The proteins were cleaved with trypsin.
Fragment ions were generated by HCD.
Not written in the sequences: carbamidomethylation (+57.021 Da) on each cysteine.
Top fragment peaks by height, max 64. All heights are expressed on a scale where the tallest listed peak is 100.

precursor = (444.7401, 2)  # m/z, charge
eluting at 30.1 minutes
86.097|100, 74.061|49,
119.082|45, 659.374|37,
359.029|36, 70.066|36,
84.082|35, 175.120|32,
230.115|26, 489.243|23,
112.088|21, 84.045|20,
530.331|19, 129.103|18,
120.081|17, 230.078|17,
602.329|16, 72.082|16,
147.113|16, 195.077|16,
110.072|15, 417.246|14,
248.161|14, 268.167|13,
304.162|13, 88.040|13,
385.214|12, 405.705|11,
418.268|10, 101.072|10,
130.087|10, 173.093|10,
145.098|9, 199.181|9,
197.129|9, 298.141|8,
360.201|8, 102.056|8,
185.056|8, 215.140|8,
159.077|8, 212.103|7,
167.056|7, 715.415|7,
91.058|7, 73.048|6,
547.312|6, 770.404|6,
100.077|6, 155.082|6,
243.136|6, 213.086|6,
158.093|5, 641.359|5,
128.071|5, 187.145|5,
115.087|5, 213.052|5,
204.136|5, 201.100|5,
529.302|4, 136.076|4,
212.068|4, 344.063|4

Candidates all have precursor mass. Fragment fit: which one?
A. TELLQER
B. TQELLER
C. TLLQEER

Answer: B
Matched b and y ion counts: 2 for A, 6 for B and 3 for C.

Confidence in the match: 90%
Ions assigned: 175.120 y1 | 304.162 y2 | 417.246 y3 | 530.331 y4 | 659.374 y5 | 230.115 b2 | 158.093 y1-NH3 | 641.359 y5-H2O | 770.404 y6-NH3 | 385.214 y6-H2O²⁺ | 212.103 b2-H2O | 213.086 b2-NH3 | 74.061 a1 | 84.045 immonium E-H2O | 86.097 immonium L/I | 101.072 immonium Q | 102.056 immonium E | 112.088 immonium R-NH3